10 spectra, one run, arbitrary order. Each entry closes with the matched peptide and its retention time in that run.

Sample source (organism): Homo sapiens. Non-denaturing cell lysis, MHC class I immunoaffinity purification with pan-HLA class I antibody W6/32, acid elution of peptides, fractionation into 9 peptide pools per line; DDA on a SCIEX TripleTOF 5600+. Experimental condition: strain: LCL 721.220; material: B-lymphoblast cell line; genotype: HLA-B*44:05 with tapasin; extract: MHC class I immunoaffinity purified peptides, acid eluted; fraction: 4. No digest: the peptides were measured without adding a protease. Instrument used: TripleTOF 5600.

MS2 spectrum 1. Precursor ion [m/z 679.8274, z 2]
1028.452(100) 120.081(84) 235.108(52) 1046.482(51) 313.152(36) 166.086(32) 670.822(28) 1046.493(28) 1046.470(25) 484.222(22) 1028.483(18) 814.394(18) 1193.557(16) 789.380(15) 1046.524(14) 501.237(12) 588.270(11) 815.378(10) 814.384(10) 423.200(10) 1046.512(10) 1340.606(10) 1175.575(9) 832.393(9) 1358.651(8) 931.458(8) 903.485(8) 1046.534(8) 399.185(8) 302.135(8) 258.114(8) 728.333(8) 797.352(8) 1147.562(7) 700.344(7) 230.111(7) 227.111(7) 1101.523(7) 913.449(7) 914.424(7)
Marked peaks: y1 +F 166.086, y2 +F 313.152, y9 1101.523, b4 501.237, b7 +PFS 832.393, b8 +V 931.458, b9 +D 1046.493, b10 +F 1193.557, b4-NH3 484.222, b6-NH3 728.333, b7-H2O 814.384, b7-NH3 815.378, b8-H2O 913.449, b8-NH3 914.424, b9-H2O 1028.483, b10-H2O++ 588.270, a2 230.111, p-H2O++ 670.822, internal FS 235.108, internal SVD 302.135, Imm-F 120.081
Putative IDs:
1. QESRPFSVDFF [high]
RT: 59.7 min

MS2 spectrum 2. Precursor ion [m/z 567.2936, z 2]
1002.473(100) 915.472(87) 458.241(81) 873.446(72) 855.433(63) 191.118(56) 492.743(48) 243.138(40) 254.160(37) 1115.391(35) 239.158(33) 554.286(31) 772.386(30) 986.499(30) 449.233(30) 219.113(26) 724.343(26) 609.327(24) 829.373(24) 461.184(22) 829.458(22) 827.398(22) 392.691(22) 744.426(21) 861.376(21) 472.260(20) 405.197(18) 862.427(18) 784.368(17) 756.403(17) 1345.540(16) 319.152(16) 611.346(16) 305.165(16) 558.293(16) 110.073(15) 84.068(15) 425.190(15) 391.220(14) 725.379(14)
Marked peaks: y7 915.472, y7++ 458.241, y8 +A 986.499, b2 +FA 219.113, b4 +PR 472.260, b5 +H 609.327, b5++ 305.165, b6 +Y 772.386, b7 +T 873.446, b8 +E 1002.473, y2-H2O 243.138, y7-H2O++ 449.233, b7-H2O 855.433, b8-H2O++ 492.743, a2 191.118, p-H2O++ 558.293, internal PR 254.160, internal PRH 391.220, internal PRHY 554.286, internal PRHYTE 784.368, Imm-H 110.073
Putative IDs:
1. FAPRHYTEL [high]
RT: 31.7 min

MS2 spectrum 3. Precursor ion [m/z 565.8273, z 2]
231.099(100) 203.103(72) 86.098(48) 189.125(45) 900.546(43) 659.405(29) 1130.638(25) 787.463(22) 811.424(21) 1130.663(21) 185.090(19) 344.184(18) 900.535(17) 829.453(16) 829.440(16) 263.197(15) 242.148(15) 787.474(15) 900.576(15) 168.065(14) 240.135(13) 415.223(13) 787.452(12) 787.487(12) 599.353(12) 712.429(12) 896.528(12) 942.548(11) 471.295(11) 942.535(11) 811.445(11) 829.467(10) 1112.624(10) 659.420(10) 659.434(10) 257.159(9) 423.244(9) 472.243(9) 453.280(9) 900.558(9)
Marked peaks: y2 +GL 189.125, y6 659.405, y7 +Q 787.463, y8 +I 900.546, b2 +TE 231.099, b3 +I 344.184, b4 +Q 472.243, b7 +KQT 829.440, b7++ 415.223, b8 +I 942.535, b7-H2O 811.424, a2 203.103, p 1130.638, internal IQ 242.148, internal QK 257.159, internal KQTI 471.295, Imm-L/I 86.098
Putative IDs:
1. TEIQKQTIGL [high]
RT: 36.5 min

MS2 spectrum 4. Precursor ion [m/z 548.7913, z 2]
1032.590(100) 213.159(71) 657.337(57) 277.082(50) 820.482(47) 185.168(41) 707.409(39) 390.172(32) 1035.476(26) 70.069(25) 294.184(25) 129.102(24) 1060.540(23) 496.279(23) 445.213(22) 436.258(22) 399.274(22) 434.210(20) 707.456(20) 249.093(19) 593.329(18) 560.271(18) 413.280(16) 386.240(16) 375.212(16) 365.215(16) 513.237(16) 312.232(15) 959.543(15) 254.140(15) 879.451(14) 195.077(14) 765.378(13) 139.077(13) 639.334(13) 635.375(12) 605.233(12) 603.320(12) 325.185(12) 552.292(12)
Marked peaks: y2 +KF 294.184, y3 +A 365.215, y4 +A 436.258, y7 +GLT 707.409, y8 +L 820.482, b2 +M[Oxidation]E 277.082, b3 +L 390.172, b5 +GL 560.271, a2 249.093
Putative IDs:
1. M[Oxidation]ELGLTAAKF [high]
RT: 45.5 min

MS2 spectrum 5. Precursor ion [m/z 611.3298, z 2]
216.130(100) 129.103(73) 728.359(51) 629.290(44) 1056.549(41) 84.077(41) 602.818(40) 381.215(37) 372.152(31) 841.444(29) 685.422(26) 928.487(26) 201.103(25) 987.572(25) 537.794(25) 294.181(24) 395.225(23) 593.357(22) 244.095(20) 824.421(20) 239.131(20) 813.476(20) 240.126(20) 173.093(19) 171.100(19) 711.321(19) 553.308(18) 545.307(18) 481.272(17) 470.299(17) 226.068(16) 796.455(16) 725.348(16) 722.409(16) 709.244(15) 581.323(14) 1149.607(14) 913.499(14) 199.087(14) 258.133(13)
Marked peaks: y2 +KF 294.181, y3 +S 381.215, y5 +VI 593.357, y6 +E 722.409, b2 +NE 244.095, b3 +Q 372.152, b5 +KE 629.290, b6 +V 728.359, b7 +I 841.444, b8 +S 928.487, y8-NH3++ 481.272, y9-H2O++ 545.307, b6-NH3 711.321, b7-NH3 824.421, p-NH3++ 602.818, internal KEVI 470.299
Putative IDs:
1. NEQKEVISKF [high]
RT: 31.6 min

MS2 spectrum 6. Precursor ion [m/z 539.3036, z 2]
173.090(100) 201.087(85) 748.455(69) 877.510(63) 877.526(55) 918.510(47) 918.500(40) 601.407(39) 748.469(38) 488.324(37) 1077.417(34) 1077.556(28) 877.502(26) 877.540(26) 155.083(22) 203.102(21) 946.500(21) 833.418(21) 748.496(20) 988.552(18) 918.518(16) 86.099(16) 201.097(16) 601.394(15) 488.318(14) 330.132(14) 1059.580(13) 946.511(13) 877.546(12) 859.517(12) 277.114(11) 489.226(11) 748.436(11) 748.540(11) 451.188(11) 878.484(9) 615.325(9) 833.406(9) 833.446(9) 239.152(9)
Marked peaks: y4 488.318, y5 +L 601.407, y6 +F 748.469, y7 +E 877.510, b2 +AE 201.087, b3 +E 330.132, b7 833.418, b8 +L 946.500, y7-H2O 859.517, y8-H2O 988.552, a2 173.090, a8 918.500, Imm-L/I 86.099
Putative IDs:
1. AEEFLRSLL [high]
RT: 58.5 min

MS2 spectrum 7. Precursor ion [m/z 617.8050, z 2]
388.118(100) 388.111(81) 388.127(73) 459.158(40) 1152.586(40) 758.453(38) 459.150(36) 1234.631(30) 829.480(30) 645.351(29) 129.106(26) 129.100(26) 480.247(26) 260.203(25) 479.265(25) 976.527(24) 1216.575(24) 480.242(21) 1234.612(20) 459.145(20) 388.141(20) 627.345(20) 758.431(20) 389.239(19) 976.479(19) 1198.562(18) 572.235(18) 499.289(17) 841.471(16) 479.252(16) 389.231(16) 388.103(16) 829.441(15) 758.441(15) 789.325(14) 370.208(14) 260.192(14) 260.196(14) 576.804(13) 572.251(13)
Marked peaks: y2 +KL 260.196, y3 +E 389.239, y5 +QQ 645.351, y6 +L 758.441, y7 +A 829.480, y8 +M[Oxidation] 976.527, y4-H2O 499.289, y5-H2O 627.345, y8-NH3++ 480.247, b3-H2O 388.118, b4-H2O 459.158, b5-H2O 572.235, internal LQQ 370.208
Putative IDs:
1. EEM[Oxidation]ALQQEKL [high]
RT: 31.6 min

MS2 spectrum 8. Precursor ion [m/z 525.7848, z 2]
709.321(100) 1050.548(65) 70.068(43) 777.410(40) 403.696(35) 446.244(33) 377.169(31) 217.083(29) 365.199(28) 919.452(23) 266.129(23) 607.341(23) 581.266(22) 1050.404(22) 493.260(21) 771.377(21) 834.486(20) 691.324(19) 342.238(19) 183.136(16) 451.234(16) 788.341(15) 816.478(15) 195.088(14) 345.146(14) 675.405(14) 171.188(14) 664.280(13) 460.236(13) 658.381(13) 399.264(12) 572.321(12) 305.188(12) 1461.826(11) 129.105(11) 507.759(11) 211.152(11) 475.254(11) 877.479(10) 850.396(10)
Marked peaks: y3 +PLL 342.238, y7 834.486, b2 +SE 217.083, b3 +Q 345.146, b5 +VH 581.266, b6 +Q 709.321, b7++ +P 403.696, b8 +L 919.452, b8++ 460.236, b6-H2O 691.324, b8-H2O++ 451.234, Imm-P 70.068
Putative IDs:
1. SEQVHQPLL [high]
RT: 34.3 min

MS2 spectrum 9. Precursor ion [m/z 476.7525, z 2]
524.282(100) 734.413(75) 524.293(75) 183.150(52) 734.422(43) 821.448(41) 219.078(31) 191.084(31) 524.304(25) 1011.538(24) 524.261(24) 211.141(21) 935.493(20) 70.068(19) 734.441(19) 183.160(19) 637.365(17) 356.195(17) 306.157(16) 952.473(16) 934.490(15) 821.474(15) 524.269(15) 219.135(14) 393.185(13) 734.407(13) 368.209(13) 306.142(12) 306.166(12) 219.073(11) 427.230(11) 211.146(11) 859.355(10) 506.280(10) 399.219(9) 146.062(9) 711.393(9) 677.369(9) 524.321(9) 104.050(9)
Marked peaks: y2 +SL 219.135, y3 +H 356.195, y4 +A 427.230, y5 +P 524.282, y6 +I 637.365, y7 +P 734.422, y8 +S 821.448, b2 +MS 219.078, y5-H2O 506.280, a2 191.084, internal PAH 306.157, internal PAHS 393.185, Imm-P 70.068, Imm-M 104.050
Putative IDs:
1. MSPIPAHSL [high]
RT: 36.7 min

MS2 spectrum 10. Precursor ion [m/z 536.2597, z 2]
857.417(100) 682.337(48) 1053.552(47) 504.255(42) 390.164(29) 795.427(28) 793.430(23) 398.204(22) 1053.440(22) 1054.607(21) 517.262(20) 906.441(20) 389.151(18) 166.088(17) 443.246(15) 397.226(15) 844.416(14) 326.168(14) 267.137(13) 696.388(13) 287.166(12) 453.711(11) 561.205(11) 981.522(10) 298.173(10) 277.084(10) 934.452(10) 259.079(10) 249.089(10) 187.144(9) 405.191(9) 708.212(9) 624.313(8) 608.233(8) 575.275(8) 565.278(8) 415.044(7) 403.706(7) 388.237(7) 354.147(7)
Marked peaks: y1 +F 166.088, y2 +T 267.137, y6 682.337, y7 +I 795.427, b2 +M[Oxidation]E 277.084, b3 +I 390.164, b5 +GK 575.275, b8 +TET 906.441, b8++ 453.711, b2-H2O 259.079, b3-CH4SO 326.168, a2 249.089, p-CH4SO++ 504.255
Putative IDs:
1. M[Oxidation]EIGKTETF [high]
RT: 30.8 min